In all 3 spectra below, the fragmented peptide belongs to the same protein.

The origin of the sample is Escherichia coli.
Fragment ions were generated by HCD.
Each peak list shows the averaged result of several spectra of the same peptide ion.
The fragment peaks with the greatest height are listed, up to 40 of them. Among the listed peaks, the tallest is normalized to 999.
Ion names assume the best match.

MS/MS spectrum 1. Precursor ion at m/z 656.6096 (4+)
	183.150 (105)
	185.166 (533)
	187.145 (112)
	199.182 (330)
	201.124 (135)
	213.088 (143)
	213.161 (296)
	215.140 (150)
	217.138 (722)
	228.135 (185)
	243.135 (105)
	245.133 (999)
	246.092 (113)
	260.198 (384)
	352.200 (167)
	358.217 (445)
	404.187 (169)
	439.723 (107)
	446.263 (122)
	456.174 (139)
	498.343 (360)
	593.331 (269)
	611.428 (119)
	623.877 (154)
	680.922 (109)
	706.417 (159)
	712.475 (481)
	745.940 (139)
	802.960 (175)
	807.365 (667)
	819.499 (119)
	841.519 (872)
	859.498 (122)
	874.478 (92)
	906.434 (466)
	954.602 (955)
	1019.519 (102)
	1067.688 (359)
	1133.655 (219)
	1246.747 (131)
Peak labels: 260.198 y2 +IK, 446.263 y4 +AD, 593.331 y5 +F, 706.417 y6 +I, 819.499 y7 +L, 1133.655 y10 +ADK, 1246.747 y11 +L, 623.877 y11^2, 745.940 y13^2 +ML, 802.960 y14^2 +N, 859.498 y15^2 +L, 215.140 b2 +IT, 352.200 b3 +H, 807.365 b7, 404.187 b7^2, 906.434 b8 +V, 1019.519 b9 +L, 187.145 a2, 358.217 internal-MLL, 456.174 internal-PDQD
Likeliest peptide: ITHPDQDVLNMLLADKLIFADIK
Certainty: 99%

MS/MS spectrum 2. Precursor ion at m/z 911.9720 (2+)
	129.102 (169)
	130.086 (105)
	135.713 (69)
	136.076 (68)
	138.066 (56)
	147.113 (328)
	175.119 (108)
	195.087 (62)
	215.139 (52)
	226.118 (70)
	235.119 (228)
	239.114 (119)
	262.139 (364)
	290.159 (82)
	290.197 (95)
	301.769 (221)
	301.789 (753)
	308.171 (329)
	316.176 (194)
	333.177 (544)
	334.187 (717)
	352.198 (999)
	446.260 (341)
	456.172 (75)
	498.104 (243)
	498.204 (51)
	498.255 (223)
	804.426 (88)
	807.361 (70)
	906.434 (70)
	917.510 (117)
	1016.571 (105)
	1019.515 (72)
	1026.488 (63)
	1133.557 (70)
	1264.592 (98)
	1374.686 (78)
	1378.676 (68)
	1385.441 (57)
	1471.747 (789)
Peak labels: 147.113 y1 +K, 262.139 y2 +D, 333.177 y3 +A, 446.260 y4 +L, 804.426 y7 +NML, 917.510 y8 +L, 1016.571 y9 +V, 1374.686 y12 +DQD, 1471.747 y13 +P, 215.139 b2 +IT, 352.198 b3 +H, 807.361 b7, 906.434 b8 +V, 1019.515 b9 +L, 1133.557 b10 +N, 1264.592 b11 +M, 129.102 y1-H2O, 130.086 y1-NH3, 334.187 b3-H2O, 235.119 internal-HP, 239.114 internal-TH, 456.172 internal-PDQD
Likeliest peptide: ITHPDQDVLNMLLADK
Certainty: 99%

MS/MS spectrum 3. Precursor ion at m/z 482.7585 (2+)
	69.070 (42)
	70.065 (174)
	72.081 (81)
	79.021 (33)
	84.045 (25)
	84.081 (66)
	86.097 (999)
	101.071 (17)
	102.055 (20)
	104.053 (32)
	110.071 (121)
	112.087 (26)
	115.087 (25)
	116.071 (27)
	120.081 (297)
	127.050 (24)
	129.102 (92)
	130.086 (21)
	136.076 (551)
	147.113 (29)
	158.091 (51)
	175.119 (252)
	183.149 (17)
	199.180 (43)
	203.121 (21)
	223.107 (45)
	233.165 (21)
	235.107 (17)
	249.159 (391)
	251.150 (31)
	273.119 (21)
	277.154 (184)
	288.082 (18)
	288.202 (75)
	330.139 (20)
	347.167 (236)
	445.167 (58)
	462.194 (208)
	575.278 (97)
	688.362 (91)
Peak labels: 175.119 y1 +R, 347.167 y3 +GD, 462.194 y4 +N[+0.9840], 575.278 y5 +I, 688.362 y6 +L, 277.154 b2 +IY, 158.091 y1-NH3, 273.119 y2-NH3, 330.139 y3-NH3, 445.167 y4-NH3, 249.159 a2, 288.082 internal-N[+0.9840]GD, 86.097 Imm-L/I, 112.087 Imm-R-NH3, 136.076 Imm-Y
Likeliest peptide: IYLIN[+0.9840]GDR
Certainty: 99%

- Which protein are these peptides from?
  Lipopolysaccharide glucosyltransferase WaaO (waaO, P27128).

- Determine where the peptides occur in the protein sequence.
  IYLINGDR (89-96), ITHPDQDVLNMLLADK (216-231), ITHPDQDVLNMLLADKLIFADIK (216-238).

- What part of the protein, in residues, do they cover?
  9% (31 of 339 residues).